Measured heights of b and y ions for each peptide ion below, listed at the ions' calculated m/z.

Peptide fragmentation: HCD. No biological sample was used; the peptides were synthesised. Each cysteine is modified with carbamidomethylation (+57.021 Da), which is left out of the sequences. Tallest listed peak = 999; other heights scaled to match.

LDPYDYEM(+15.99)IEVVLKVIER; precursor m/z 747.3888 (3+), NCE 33
(175.119, 937) y1, (229.118, 536) b2, (304.162, 237) y2, (322.708, 92) y5++, (326.171, 340) b3, (379.250, 92) y6++
(417.246, 486) y3, (428.784, 169) y7++, (478.319, 219) y8++, (516.314, 960) y4, (542.840, 214) y9++, (599.382, 87) y10++
(644.409, 880) y5, (672.900, 274) y11++, (737.421, 378) y12++, (757.493, 925) y6, (818.953, 431) y13++, (856.561, 838) y7
(876.466, 999) y14++, (955.630, 612) y8, (957.998, 485) y15++, (1006.524, 360) y16++, (1084.672, 816) y9, (1156.487, 210) b9
(1197.757, 367) y10

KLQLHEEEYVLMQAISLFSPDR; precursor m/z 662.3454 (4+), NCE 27
(175.119, 66) y1, (387.199, 91) y3, (467.753, 28) y8++, (474.231, 287) y4, (505.262, 81) b12+++, (547.948, 74) b13+++
(571.627, 177) b14+++, (585.793, 62) b9++, (621.299, 706) y5, (635.327, 367) b10++, (638.333, 84) b16+++, (691.869, 693) b11++
(734.383, 241) y6, (757.390, 247) b12++, (821.415, 999) y7, (821.419, 999) b13++, (856.937, 459) b14++, (913.479, 39) b15++
(934.499, 109) y8, (949.472, 40) y16++, (1005.536, 54) y9

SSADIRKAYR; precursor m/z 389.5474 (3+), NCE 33
(175.071, 58) b2, (175.119, 110) y1, (246.108, 2) b3, (269.161, 2) y4++, (338.182, 20) y2, (347.211, 26) y5++
(361.135, 2) b4, (403.753, 999) y6++, (409.219, 44) y3, (461.267, 134) y7++, (496.785, 228) y8++, (537.314, 91) y4
(540.301, 288) y9++

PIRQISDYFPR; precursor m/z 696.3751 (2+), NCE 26
(175.119, 79) y1, (272.172, 43) y2, (367.245, 72) b3, (582.303, 999) y4, (784.362, 45) y6, (810.447, 816) b7
(1025.505, 94) y8, (1120.579, 110) b9

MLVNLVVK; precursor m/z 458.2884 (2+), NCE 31
(147.113, 78) y1, (245.132, 269) b2, (246.181, 141) y2, (336.226, 4) y6++, (344.200, 20) b3, (345.250, 94) y3
(392.768, 5) y7++, (458.243, 5) b4, (458.334, 63) y4, (571.327, 20) b5, (572.377, 257) y5, (671.445, 999) y6
(784.529, 409) y7

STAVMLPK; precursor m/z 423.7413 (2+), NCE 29
(147.113, 88) y1, (189.087, 271) b2, (244.166, 999) y2, (260.124, 49) b3, (294.183, 17) y5++, (357.250, 147) y3
(359.193, 25) b4, (380.225, 14) y7++, (488.290, 234) y4, (490.233, 5) b5, (587.359, 275) y5, (658.396, 628) y6
(759.443, 34) y7

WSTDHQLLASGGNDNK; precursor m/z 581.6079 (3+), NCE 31
(131.081, 29) y2++, (147.113, 95) y1, (261.156, 304) y2, (274.119, 61) b2, (302.638, 17) y6++, (314.130, 48) b5++
(346.154, 65) y7++, (376.183, 75) y3, (378.159, 144) b6++, (434.701, 87) b7++, (490.226, 61) y4, (491.243, 63) b8++
(526.762, 13) b9++, (547.247, 193) y5, (604.269, 509) y6, (684.321, 71) b13++, (684.829, 14) y13++, (691.301, 955) y7
(735.353, 83) y14++, (755.311, 174) b6, (762.338, 999) y8, (778.869, 227) y15++, (798.856, 17) b15++, (868.395, 326) b7
(875.422, 286) y9, (981.479, 86) b8, (988.506, 116) y10, (1052.516, 57) b9, (1116.564, 30) y11

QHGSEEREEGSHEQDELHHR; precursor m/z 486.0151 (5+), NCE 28
(156.593, 162) y2++, (175.119, 611) y1, (225.122, 500) y3++, (266.125, 105) b2, (281.664, 999) y4++, (312.178, 868) y2
(346.185, 247) y5++, (400.855, 274) y9+++, (403.699, 69) y6++, (448.873, 299) y11+++, (449.237, 463) y3, (455.192, 74) b12+++
(467.728, 248) y7++, (477.207, 200) b8++, (491.887, 97) y12+++, (532.249, 504) y8++, (534.901, 126) y13+++, (539.221, 119) b5
(562.321, 164) y4, (579.235, 89) b15+++, (622.249, 153) b16+++, (629.949, 89) y15+++, (644.295, 157) y10++

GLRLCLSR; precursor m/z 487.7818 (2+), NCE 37
(171.113, 377) b2, (175.119, 764) y1, (262.151, 156) y2, (300.668, 102) b5++, (324.679, 6) y5++, (327.214, 275) b3
(375.235, 190) y3, (400.726, 35) b7++, (402.729, 88) y6++, (440.298, 90) b4, (459.271, 41) y7++, (535.266, 665) y4
(600.329, 385) b5, (648.350, 999) y5, (713.413, 220) b6, (800.445, 211) b7